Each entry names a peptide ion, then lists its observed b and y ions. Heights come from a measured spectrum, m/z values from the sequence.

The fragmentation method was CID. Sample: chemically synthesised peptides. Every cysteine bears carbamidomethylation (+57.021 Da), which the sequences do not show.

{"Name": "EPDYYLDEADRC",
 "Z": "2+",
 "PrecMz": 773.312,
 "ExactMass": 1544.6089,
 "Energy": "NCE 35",
 "mzs": [227.103, 335.150, 342.130, 383.145, 439.687, 450.177, 505.193, 521.214, 521.219, 602.751, 650.256, 660.264, 668.256, 684.291, 708.790, 765.283, 781.340, 878.367, 896.367, 1025.410, 1041.431, 1096.447, 1204.494, 1211.474, 1319.521, 1367.575, 1416.574],
 "intensities": [1, 11, 1, 1, 1, 17, 1, 30, 30, 3, 100, 2, 2, 2, 2, 42, 1, 79, 2, 2, 41, 1, 3, 1, 1, 2, 1],
 "ann": ["b2", "y2", "b3", "y6^2", "y7^2", "y3", "b4", "y4", "y8^2", "y9^2", "y5", "y10^2", "b5", "b11^2", "y11^2", "y6", "b6", "y7", "b7", "b8", "y8", "b9", "y9", "b10", "y10", "b11", "y11"]}

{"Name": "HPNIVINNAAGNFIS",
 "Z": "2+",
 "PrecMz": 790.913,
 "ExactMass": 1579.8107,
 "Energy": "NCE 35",
 "mzs": [235.119, 349.162, 366.202, 462.246, 480.245, 487.264, 522.783, 537.267, 551.294, 561.314, 608.304, 608.315, 674.398, 679.341, 681.849, 738.391, 788.441, 902.484, 907.427, 973.521, 1020.511, 1044.558, 1101.580, 1119.579, 1215.623, 1232.663, 1346.706, 1362.691, 1443.759, 1475.775],
 "intensities": [1, 1, 2, 2, 1, 1, 1, 2, 1, 7, 8, 8, 16, 3, 66, 100, 1, 3, 7, 11, 7, 12, 2, 2, 6, 1, 3, 4, 1, 1],
 "ann": ["b2", "b3", "y3", "b4", "y4", "b9^2", "b10^2", "y5", "b11^2", "b5", "y6", "b12^2", "b6", "y7", "b13^2", "b14^2", "b7", "b8", "y9", "b9", "y10", "b10", "b11", "y11", "b12", "y12", "y13", "b13", "y14", "b14"]}

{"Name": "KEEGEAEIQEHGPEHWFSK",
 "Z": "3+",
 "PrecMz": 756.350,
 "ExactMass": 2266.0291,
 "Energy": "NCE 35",
 "mzs": [234.145, 258.145, 284.150, 287.129, 381.213, 387.169, 387.187, 417.201, 444.209, 494.238, 562.767, 567.293, 572.262, 573.251, 627.289, 640.791, 644.289, 669.302, 691.318, 704.352, 747.860, 773.331, 782.350, 812.381, 833.394, 847.900, 850.879, 886.415, 912.421, 930.447, 940.932, 943.919, 987.468, 1005.453, 1014.474, 1017.453, 1060.969, 1069.974, 1124.527, 1143.516, 1253.570, 1280.575, 1337.597, 1381.628, 1494.712, 1563.692, 1694.792],
 "intensities": [4, 5, 2, 1, 10, 5, 5, 2, 2, 7, 17, 15, 4, 5, 84, 17, 7, 23, 15, 17, 40, 11, 13, 7, 5, 28, 27, 9, 8, 24, 50, 15, 43, 68, 8, 44, 63, 100, 15, 14, 5, 6, 4, 1, 1, 1, 1],
 "ann": ["y2", "b2", "y4^2", "b5^2", "y3", "b7^2", "b3", "y6^2", "b4", "y8^2", "y9^2", "y4", "b10^2", "b5", "y10^2", "b11^2", "b6", "b12^2", "y11^2", "y5", "y12^2", "b7", "b14^2", "y13^2", "y6", "y14^2", "b15^2", "b8", "y15^2", "y7", "y16^2", "b16^2", "y8", "y17^2", "b9", "b17^2", "b18^2", "y18^2", "y9", "b10", "y10", "b11", "b12", "y11", "y12", "b14", "y14"]}

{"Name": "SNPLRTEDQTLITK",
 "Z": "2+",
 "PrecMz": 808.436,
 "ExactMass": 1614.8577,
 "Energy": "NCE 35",
 "mzs": [248.160, 299.135, 361.245, 412.219, 457.222, 474.256, 474.329, 521.252, 568.320, 571.775, 575.376, 602.830, 628.318, 659.372, 669.368, 703.435, 707.899, 735.383, 818.462, 913.437, 947.504, 1041.496, 1048.552, 1142.544, 1204.653, 1255.628, 1368.712, 1414.790, 1469.759],
 "intensities": [10, 1, 11, 1, 3, 8, 8, 5, 7, 15, 16, 4, 15, 3, 6, 58, 30, 15, 10, 100, 3, 13, 7, 13, 2, 40, 61, 1, 13],
 "ann": ["y2", "b3", "y3", "b4", "b8^2", "y8^2", "y4", "b9^2", "b5", "b10^2", "y5", "y10^2", "b11^2", "y11^2", "b6", "y6", "y12^2", "b13^2", "y7", "b8", "y8", "b9", "y9", "b10", "y10", "b11", "b12", "y12", "b13"]}